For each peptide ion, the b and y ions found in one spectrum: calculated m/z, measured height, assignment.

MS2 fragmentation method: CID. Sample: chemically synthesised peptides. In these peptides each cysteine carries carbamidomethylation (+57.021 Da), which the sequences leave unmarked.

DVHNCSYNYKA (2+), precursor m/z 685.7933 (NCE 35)
215.103	3	b2
218.150	44	y2
313.621	1	b5++
352.162	118	b3
357.137	1	b6++
373.179	1	y6++
381.213	52	y3
438.669	13	b7++
453.195	1	y7++
466.204	63	b4
495.256	71	y4
495.690	71	b8++
510.216	9	y8++
577.222	58	b9++
578.746	999	y9++
626.235	74	b5
628.280	490	y10++
641.269	71	b10++
658.320	53	y5
713.267	59	b6
745.352	77	y6
876.331	87	b7
905.382	162	y7
990.373	252	b8
1019.425	369	y8
1153.437	457	b9
1156.484	40	y9
1255.552	1	y10
1281.532	1	b10

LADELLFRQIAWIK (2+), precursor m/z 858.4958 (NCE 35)
260.197	81	y2
300.155	49	b3
429.198	58	b4
446.276	250	y3
479.771	11	b8++
517.313	275	y4
531.316	16	y8++
542.282	62	b5
543.801	94	b9++
587.858	22	y9++
600.343	80	b10++
630.397	84	y5
635.861	157	b11++
644.400	218	y10++
655.366	91	b6
708.922	782	y11++
728.901	389	b12++
758.456	84	y6
766.435	158	y12++
785.443	167	b13++
801.954	140	y13++
802.435	140	b7
914.557	145	y7
958.536	147	b8
1061.625	201	y8
1086.594	231	b9
1174.709	146	y9
1199.678	438	b10
1270.715	999	b11
1287.794	40	y10
1416.836	9	y11
1456.795	594	b12
1531.863	8	y12
1569.879	303	b13

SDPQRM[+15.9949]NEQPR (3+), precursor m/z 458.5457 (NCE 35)
175.119	36	y1
200.619	4	y3++
203.066	92	b2
265.140	4	y4++
272.172	23	y2
292.643	2	b5++
300.119	2	b3
322.162	5	y5++
366.161	19	b6++
395.679	11	y6++
400.230	47	y3
423.182	65	b7++
428.178	22	b4
473.730	25	y7++
487.703	35	b8++
529.273	20	y4
537.759	34	y8++
551.733	23	b9++
584.279	7	b5
586.285	999	y9++
600.259	5	b10++
643.316	19	y5
731.314	2	b6
790.351	4	y6
845.357	1	b7